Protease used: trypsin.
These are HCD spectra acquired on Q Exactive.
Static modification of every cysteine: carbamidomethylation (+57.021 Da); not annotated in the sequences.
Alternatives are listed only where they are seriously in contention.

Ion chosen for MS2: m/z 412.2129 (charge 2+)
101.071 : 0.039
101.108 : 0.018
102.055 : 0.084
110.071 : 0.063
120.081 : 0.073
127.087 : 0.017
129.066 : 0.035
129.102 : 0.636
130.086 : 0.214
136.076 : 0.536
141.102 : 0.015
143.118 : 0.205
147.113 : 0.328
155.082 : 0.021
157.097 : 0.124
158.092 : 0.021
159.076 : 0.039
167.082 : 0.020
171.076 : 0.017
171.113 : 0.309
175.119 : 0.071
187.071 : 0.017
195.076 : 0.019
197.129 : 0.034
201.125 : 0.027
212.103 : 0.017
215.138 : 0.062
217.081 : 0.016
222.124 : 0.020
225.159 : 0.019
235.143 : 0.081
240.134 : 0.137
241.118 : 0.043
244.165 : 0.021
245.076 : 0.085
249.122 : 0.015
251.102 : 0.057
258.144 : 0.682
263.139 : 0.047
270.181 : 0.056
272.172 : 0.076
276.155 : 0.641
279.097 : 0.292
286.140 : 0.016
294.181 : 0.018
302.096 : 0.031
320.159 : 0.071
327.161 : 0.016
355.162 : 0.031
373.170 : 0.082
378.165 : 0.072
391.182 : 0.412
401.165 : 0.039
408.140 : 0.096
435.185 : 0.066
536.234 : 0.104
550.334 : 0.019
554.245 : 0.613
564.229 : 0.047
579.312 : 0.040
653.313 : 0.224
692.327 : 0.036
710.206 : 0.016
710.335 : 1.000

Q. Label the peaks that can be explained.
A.
147.113  y1
276.155  y2
391.182  y3
554.245  y4
653.313  y5
327.161  y5^2+
710.335  y6
171.113  b2
270.181  b3
129.102  y1-18
130.086  y1-17
258.144  y2-18
373.170  y3-18
536.234  y4-18
692.327  y6-18
143.118  a2
157.097  internal GV
217.081  internal DE-28
235.143  internal VY-28
245.076  internal DE
251.102  internal YD-28
263.139  internal VY
279.097  internal YD
320.159  internal GVY
378.165  internal VYD
408.140  internal YDE
435.185  internal GVYD
101.108  K immonium
102.055  E immonium
136.076  Y immonium

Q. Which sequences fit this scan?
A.
  LGVYDEK - confident

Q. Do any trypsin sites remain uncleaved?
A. The peptide contains none.

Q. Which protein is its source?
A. Malate dehydrogenase (D9Q98_004174, A0A9D4TRC9), residues 162 to 168.

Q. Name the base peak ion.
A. Identity of m/z 710.335: y6 - the last 6 residues (GVYDEK), charge 1+.